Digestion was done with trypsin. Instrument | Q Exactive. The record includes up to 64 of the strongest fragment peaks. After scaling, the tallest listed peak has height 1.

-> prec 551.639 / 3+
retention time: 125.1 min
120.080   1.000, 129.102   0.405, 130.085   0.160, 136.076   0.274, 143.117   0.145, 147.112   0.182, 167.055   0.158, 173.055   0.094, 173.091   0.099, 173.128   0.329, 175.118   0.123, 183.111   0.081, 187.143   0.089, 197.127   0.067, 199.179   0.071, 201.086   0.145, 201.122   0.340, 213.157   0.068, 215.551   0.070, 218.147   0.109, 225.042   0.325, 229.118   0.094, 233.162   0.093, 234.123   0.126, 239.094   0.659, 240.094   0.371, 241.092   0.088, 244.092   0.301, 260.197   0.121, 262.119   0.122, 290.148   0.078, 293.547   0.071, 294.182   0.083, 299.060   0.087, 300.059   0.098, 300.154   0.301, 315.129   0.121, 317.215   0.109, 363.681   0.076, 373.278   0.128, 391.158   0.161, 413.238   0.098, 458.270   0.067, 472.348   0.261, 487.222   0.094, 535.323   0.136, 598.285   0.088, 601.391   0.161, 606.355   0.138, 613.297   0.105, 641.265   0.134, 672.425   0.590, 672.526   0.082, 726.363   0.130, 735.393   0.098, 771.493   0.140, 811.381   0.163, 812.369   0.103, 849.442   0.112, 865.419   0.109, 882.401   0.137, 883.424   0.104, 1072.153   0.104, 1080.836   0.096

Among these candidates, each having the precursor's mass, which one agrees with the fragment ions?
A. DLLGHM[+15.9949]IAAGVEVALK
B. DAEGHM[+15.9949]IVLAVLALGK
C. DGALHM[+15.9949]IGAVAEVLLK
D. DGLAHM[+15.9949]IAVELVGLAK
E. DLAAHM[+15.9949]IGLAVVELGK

C. Number of matched b and y ions: 3 for A, 2 for B, 13 for C, 4 for D and 4 for E.

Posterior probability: 99%
Peaks accounted for: 129.10 [y1-H2O] | 130.09 [y1-NH3] | 147.11 [y1] | 173.06 [b2] | 187.14 [y3 2+] | 244.09 [b3] | 260.20 [y2] | 300.15 [internal-VAE] | 373.28 [y3] | 413.24 [internal-AEVL] | 472.35 [y4] | 601.39 [y5] | 641.27 [b6] | 672.43 [y6] | 771.49 [y7] | 811.38 [b8] | 882.40 [b9]